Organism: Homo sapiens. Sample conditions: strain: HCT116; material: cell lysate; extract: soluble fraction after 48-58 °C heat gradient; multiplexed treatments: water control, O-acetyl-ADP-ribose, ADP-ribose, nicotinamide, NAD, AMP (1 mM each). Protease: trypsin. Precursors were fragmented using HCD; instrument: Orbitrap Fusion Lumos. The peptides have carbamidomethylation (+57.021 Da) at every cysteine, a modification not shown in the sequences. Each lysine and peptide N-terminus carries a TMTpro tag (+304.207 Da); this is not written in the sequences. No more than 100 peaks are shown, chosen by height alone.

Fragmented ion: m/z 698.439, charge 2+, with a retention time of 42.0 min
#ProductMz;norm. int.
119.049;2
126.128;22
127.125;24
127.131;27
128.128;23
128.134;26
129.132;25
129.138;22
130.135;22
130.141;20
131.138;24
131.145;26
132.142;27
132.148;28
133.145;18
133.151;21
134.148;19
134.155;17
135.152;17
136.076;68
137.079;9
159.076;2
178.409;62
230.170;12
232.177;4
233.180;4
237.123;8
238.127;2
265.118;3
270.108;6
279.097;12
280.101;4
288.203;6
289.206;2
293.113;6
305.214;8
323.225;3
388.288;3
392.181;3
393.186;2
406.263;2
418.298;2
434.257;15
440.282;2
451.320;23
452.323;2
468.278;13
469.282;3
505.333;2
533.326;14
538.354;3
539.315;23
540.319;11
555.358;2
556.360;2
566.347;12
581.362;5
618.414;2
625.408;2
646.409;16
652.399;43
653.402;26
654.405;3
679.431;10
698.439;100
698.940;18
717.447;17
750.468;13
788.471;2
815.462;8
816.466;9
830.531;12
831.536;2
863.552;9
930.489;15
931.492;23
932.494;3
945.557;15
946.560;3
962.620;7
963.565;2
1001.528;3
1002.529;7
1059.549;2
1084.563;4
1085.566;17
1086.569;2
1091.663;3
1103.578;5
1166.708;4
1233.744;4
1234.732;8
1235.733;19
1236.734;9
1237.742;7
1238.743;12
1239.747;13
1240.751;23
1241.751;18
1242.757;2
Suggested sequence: EVLAIDK - medium, 80% / EVIALDK - very low, 15%
These differ only by I and L, which have the same mass.
Observed mass: 1394.863 Da
Peaks accounted for under the best match: reporter 126.128, reporter 127.125, reporter 127.131, reporter 128.128, reporter 128.134, reporter 129.132, reporter 129.138, reporter 130.135, reporter 130.141, reporter 131.138, reporter 131.145, reporter 132.142, reporter 132.148, reporter 133.145, reporter 133.151, reporter 134.148, reporter 134.155, reporter 135.152, cleaved tag 305.214, a(1) 406.263, b(1) 434.257, y(1) 451.320, y(1) M+1 452.323, a(2) 505.333, b(2) 533.326, y(2) 566.347, a(3) 618.414, b(3) 646.409, y(3) 679.431, parent^2 698.439, parent^2 M+1 698.940, b(4) 717.447, y(4) 750.468, b(5) 830.531, b(5) M+1 831.536, y(5) 863.552, b(6) 945.557, b(6) M+1 946.560, y(6) 962.620